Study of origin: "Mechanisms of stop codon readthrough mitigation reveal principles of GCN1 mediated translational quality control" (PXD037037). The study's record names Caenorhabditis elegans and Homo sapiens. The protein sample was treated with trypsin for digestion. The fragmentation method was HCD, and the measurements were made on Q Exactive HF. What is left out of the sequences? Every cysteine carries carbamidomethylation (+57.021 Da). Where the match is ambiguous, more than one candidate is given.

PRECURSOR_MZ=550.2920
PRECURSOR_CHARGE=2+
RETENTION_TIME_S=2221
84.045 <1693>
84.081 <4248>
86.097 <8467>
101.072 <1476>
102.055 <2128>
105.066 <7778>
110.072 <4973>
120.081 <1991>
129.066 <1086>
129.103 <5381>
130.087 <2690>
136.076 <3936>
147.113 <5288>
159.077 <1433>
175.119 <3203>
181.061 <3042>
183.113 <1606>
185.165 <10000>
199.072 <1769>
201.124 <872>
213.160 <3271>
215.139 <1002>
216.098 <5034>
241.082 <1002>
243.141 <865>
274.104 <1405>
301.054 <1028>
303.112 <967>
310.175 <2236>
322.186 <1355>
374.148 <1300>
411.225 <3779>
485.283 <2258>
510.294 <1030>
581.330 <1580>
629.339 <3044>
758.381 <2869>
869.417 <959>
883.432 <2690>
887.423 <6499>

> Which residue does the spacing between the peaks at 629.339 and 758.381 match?
The match is glutamate (E): gap 129.042, residue mass 129.043.

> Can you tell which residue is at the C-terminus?
Arginine [R].

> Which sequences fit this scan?
VIEEGSPNVR
Confidence: 0.99

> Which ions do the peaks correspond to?
84.045 [immonium E-H2O] | 86.097 [immonium L/I] | 102.055 [immonium E] | 175.119 [y1] | 185.165 [a2] | 213.160 [b2] | 274.104 [int EGS] | 485.283 [y4] | 629.339 [y6] | 758.381 [y7] | 869.417 [y8-H2O] | 887.423 [y8]

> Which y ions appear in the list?
y1, y4, y6, y7 and y8.